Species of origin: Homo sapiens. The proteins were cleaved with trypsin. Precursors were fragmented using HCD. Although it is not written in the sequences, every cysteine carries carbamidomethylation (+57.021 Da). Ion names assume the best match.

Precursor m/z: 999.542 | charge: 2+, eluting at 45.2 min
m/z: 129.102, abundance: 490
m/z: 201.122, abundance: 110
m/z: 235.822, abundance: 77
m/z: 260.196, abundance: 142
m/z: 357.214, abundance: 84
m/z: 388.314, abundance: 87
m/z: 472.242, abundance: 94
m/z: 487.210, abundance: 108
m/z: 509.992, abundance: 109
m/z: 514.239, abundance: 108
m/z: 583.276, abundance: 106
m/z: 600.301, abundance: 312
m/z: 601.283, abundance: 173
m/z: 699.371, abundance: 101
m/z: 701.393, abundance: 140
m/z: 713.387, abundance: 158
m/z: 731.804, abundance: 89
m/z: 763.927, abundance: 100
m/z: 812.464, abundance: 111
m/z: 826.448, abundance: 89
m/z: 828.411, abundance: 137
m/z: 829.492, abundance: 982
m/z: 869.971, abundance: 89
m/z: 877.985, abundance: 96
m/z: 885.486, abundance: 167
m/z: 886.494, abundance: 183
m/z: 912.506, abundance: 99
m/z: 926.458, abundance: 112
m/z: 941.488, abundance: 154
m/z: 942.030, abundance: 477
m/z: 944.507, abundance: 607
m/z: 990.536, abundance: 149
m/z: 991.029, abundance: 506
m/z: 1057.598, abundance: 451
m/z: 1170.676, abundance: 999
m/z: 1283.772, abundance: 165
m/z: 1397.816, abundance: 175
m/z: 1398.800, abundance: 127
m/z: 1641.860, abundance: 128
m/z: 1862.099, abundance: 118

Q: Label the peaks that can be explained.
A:
260.196	y2 +LK
829.492	y7
944.507	y8 +D
1057.598	y9 +I
1170.676	y10 +L
1283.772	y11 +I
1397.816	y12 +N
763.927	y13^2 +E
1641.860	y14 +D
885.486	y15^2 +K
942.030	y16^2 +I
357.214	b3 +DIK
472.242	b4 +D
601.283	b5 +E
828.411	b7 +NI
941.488	b8 +L
129.102	y1-H2O
699.371	y6-NH3
812.464	y7-NH3
583.276	b5-H2O
201.122	a2
990.536	prec-H2O^2
991.029	prec-NH3^2
487.210	internal KDEN

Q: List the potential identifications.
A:
1. DIKDENILIDLNRGELK 99%

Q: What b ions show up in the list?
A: b3, b4, b5, b7 and b8.

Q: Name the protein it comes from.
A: Serine/threonine-protein kinase pim-1 (PIM1, P11309), residues 167 to 183.

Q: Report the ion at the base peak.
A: m/z 1170.676 = y10; the last 10 residues (LIDLNRGELK), charge 1+.